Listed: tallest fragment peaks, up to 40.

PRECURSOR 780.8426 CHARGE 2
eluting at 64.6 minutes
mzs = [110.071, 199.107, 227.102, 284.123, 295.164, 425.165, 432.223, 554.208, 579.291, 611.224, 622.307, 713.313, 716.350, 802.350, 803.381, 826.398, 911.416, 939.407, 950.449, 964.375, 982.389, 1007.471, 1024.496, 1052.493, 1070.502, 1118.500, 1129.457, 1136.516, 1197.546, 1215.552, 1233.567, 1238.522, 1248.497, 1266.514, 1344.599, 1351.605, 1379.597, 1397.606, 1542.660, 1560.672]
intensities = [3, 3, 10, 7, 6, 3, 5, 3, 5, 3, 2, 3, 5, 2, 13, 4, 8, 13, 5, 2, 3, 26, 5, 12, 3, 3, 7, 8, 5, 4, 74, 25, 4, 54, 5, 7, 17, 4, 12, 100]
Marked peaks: Imm-H 110.071; internal EP-CO 199.107; internal EP 227.102; internal PEG 284.123; y2 295.164; b4 425.165; y3 432.223; b5 554.208; y4 579.291; b6 611.224; y5 716.350; y6 803.381; y7 950.449; b9-H2O 964.375; b9 982.389; y8 1007.471; y9-H2O 1118.500; b10 1129.457; y9 1136.516; y10-H2O 1215.552; y10 1233.567; a11 1238.522; b11-H2O 1248.497; b11 1266.514; y11-H2O 1344.599; a12 1351.605; b12 1379.597; prec 1560.672
Possible identities:
1. [-17.0265]-QSEPEGFSHFHLY 99%
Mods: cyclisation to pyroglutamate on the N-terminus
Monoisotopic mass: 1559.6681 Da
Precursor mass error: +1.6 ppm
Share of listed intensity explained: 85%
Cleavages seen: 10 of 12
Source protein: TBC1 domain family member 22B (TBC1D22B, Q9NU19)
Residues: 431-443

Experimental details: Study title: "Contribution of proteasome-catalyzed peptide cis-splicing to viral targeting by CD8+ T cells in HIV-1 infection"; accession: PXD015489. In terms of species, the sample is from Homo sapiens. Experimental condition: strain: C8166; material: T cell line cells; treatment: uninfected; extract: HLA class I-bound peptides (W6/32 immunoprecipitation). No protease was added before measurement. The spectra were recorded on Orbitrap Fusion Lumos.